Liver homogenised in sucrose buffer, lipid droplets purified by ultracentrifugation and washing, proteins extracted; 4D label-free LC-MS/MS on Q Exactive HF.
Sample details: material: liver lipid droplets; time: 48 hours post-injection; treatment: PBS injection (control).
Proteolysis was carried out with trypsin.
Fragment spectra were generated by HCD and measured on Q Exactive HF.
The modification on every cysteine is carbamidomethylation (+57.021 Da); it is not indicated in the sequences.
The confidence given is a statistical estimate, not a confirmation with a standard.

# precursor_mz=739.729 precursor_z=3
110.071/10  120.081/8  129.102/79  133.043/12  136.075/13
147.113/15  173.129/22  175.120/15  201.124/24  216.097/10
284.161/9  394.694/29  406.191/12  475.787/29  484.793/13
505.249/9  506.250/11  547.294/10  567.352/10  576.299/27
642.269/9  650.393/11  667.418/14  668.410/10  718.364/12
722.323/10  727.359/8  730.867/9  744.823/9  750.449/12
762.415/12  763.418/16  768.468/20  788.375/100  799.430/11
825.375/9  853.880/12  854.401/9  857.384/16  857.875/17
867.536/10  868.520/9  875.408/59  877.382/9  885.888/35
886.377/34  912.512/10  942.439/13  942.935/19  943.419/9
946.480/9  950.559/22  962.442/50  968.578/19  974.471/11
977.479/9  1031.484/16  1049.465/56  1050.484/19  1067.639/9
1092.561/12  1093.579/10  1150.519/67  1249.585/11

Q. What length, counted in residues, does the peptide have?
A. The peptide is 23 residues long.

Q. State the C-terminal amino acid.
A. Lysine, written K.

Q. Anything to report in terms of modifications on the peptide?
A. No, none to report.

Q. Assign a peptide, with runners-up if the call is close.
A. ATKPGLVTVTVTSSSPDGLSGDK (99%)

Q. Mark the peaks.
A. y1-H2O+ = 129.10 | y1+ = 147.11 | int(VT-CO) = 173.13 | int(VT) = 201.12 | b3-NH3+ = 284.16 | y8++ = 394.69 | y4+ = 406.19 | b10-H2O++ = 475.79 | b10++ = 484.79 | int(PGLVTV) = 567.35 | y6+ = 576.30 | b7-NH3+ = 650.39 | b7+ = 667.42 | b8-H2O+ = 750.45 | b8+ = 768.47 | y8+ = 788.38 | y9-H2O+ = 857.38 | b9+ = 867.54 | y9+ = 875.41 | b10-H2O+ = 950.56 | y10+ = 962.44 | b10+ = 968.58 | y11+ = 1049.47 | b11+ = 1067.64 | y12+ = 1150.52 | y13+ = 1249.59

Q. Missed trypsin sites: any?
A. There are none.